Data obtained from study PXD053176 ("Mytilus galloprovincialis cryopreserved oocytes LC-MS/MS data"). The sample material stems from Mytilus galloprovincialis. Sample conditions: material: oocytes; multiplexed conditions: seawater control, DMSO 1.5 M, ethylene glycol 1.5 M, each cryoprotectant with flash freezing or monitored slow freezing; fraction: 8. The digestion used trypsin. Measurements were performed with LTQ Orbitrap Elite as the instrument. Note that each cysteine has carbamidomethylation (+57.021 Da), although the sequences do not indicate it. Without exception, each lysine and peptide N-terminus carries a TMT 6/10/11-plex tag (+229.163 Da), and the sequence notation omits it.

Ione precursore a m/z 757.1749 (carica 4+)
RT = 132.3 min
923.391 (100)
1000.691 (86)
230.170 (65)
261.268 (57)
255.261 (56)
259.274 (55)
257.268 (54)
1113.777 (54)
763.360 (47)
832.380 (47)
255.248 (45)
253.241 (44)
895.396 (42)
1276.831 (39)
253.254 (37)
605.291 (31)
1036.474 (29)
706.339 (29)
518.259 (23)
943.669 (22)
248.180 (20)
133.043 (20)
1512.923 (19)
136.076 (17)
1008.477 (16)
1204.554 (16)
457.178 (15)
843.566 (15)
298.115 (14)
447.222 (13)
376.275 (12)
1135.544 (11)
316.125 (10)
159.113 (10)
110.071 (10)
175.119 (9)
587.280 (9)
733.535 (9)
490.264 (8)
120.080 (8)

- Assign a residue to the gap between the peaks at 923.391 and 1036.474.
  The distance between the peaks is 113.083, which fits the residue mass of leucine or isoleucine (L/I), 113.084.

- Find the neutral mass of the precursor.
  Take the m/z, subtract 1.00728, multiply what remains by 4, and you get 3024.670 Da.

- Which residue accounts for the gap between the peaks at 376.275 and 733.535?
  A difference of 357.260 is observed; it matches lysine (K) with a TMT 6/10/11-plex tag, residue mass 357.258.

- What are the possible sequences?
  GCASTGCIVSVNNSLYLGPIKK [high, 99%]

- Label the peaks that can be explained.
  376.275 y1+, 733.535 y2+, 943.669 y4+, 1000.691 y5+, 1113.777 y6+, 1276.831 y7+, 447.222 b2+, 518.259 b3+, 605.291 b4+, 706.339 b5+, 763.360 b6+, 923.391 b7+, 1036.474 b8+, 1135.544 b9+, 587.280 b4-H2O+, 1204.554 b10-H2O+, 490.264 a3+, 895.396 a7+, 1008.477 a8+, 298.115 int. NNS-H2O, 316.125 int. NNS, 133.043 immonium C(cam), 136.076 immonium Y, 230.170 whole tag